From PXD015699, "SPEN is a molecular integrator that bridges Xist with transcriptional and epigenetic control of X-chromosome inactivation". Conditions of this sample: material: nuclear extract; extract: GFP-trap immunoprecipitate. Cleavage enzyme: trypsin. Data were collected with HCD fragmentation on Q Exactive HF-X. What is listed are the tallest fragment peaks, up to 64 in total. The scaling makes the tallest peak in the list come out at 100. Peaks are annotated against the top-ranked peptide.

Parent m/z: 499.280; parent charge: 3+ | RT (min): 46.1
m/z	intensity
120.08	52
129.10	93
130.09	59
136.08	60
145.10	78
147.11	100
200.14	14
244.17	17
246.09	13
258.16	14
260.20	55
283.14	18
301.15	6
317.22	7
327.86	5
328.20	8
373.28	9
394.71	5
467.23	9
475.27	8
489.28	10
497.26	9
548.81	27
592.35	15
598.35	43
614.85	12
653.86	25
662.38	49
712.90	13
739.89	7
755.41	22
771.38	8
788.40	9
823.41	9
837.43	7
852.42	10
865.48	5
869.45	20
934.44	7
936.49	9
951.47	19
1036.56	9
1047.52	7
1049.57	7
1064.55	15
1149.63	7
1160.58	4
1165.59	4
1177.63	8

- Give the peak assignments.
  147.11 -> y1 | 260.20 -> y2 | 373.28 -> y3 | 475.27 -> y7 2+ | 548.81 -> y8 2+ | 598.35 -> y9 2+ | 662.38 -> y10 2+ | 712.90 -> y11 2+ | 301.15 -> b3 | 129.10 -> y1-H2O | 130.09 -> y1-NH3 | 653.86 -> y10-NH3 2+ | 283.14 -> b3-H2O | 145.10 -> a2 | 120.08 -> F immonium | 136.08 -> Y immonium

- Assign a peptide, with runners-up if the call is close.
  ATQVFREQYILK
P(correct): 99%